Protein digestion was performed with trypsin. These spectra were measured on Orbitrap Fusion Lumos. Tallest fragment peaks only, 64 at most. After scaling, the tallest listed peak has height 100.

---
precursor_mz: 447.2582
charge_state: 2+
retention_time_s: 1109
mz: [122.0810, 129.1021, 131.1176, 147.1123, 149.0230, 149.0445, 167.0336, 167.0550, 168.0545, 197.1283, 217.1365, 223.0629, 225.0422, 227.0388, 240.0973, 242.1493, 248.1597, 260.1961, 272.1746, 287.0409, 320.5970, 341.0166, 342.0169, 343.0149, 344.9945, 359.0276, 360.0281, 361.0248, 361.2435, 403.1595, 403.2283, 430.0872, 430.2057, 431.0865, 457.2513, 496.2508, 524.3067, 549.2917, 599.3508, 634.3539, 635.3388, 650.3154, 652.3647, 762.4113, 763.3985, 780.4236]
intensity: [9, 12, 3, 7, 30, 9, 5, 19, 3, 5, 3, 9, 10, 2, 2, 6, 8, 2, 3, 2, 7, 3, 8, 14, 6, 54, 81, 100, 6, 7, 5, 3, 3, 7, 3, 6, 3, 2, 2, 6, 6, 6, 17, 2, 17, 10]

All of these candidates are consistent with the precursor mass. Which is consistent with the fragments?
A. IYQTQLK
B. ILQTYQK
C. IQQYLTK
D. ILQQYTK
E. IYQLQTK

C fits best.

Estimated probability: 0.99
Ion assignments: 147.11: y1 +K | 248.16: y2 +T | 361.24: y3 +L | 524.31: y4 +Y | 652.36: y5 +Q | 780.42: y6 +Q | 242.15: b2 +IQ | 129.10: y1-18 | 634.35: y5-18 | 635.34: y5-17 | 762.41: y6-18 | 763.40: y6-17